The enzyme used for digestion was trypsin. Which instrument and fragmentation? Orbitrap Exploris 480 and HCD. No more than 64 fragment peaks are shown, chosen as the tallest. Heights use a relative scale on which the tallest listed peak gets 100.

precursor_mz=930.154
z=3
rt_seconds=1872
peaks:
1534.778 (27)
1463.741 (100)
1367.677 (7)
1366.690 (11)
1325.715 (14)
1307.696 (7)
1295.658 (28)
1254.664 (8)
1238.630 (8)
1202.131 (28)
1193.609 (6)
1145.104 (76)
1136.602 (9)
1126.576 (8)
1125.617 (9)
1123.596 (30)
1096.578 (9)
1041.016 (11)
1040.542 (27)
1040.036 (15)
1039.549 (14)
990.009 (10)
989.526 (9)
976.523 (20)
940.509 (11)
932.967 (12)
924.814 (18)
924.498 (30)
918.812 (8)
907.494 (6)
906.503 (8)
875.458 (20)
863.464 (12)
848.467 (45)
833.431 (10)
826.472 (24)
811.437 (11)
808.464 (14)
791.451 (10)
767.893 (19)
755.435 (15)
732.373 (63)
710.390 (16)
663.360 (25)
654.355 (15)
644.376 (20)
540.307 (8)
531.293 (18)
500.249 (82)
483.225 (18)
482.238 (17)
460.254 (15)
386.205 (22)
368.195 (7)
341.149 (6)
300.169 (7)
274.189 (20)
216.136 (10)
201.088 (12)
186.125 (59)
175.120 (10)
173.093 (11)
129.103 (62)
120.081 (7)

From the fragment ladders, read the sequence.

Precursor at m/z 930.154 and 3+, hence neutral mass 2787.440 Da.

y series (read from the C-terminus; start 19.018, water plus a proton):
y1 175.120: +156.102 = R
y2 274.189: +99.069 = V
y ion 460.254: +186.065 = a gap that fits W, or A + D, or E + G (order open)
y ion 531.293: +71.039 = A
y ion 644.376: +113.083 = L/I
y ion 791.451: +147.075 = F
y ion 848.467: +57.016 = G
y ion 976.523: +128.056 = Q
y ion 1123.596: +147.073 = F
y ion 1238.630: +115.034 = D
y ion 1295.658: +57.028 = G
y ion 1366.690: +71.032 = A
y ion 1463.741: +97.051 = P
y ion 1534.778: +71.037 = A
Spacing between the final y ion and MH+: 1253.67 = residues left unassigned

From a start of one proton (1.007), the b ions read from the N-terminal end:
b2 201.088: +200.081 = a gap that fits A + E, or C + P (order open)
b4 386.205: +185.117 = a gap that fits G + K (order open)
b5 500.249: +114.044 = N
b7 710.390: +210.141 = a gap that fits L/I + P (order open)
b8 811.437: +101.047 = T
b10 1039.549: +228.112 = a gap that fits D + L/I, or E + V, or M + P (order open)
b11 1126.576: +87.027 = S
b13 1325.715: +199.139 = a gap that fits A + K (order open)

Given the precursor mass, the b ion at 1126.576 and the y ion at 1534.778 break bonds that are 128.10 apart: K

Putting the steps together: [200.081][185.117]N[210.141]T[228.112]SKAPAGDFQGFLA[186.065]VR. This is not a full sequence. L is written for L/I.

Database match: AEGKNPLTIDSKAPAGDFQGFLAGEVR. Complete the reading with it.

- AE: calculated 200.080, observed 200.081
- GK: calculated 185.116, observed 185.117
- PL: calculated 210.137, observed 210.141
- ID: calculated 228.111, observed 228.112
- GE: calculated 186.064, observed 186.065
Its calculated mass is 2787.419 Da, and the precursor gives 2787.440.

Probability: 0.99
Marked peaks: 120.081: imm(F) | 173.093: a2 | 175.120: y1 | 186.125: GK internal | 201.088: b2 | 216.136: SK internal | 274.189: y2 | 300.169: GKN internal | 341.149: PAGD internal | 368.195: b4-18 | 386.205: b4 | 460.254: y4 | 482.238: b5-18 | 483.225: b5-17 | 500.249: b5 | 531.293: y5 | 540.307: PLTID internal | 644.376: y6 | 654.355: b13-18^2+ | 663.360: b13^2+ | 710.390: b7 | 732.373: y14^2+ | 767.893: y15^2+ | 791.451: y7 | 811.437: b8 | 833.431: b17^2+ | 848.467: y8 | 863.464: y25^3+ | 875.458: y17^2+ | 906.503: b9-18 | 907.494: b9-17 | 932.967: y18^2+ | 976.523: y9 | 1039.549: b10 | 1040.036: y20^2+ | 1040.542: y20^2+ M+1 | 1096.578: y21^2+ | 1123.596: y10 | 1126.576: b11 | 1136.602: y22-17^2+ | 1145.104: y22^2+ | 1193.609: b24^2+ | 1202.131: y23^2+ | 1238.630: y11 | 1295.658: y12 | 1307.696: b13-18 | 1325.715: b13 | 1366.690: y13 | 1463.741: y14 | 1534.778: y15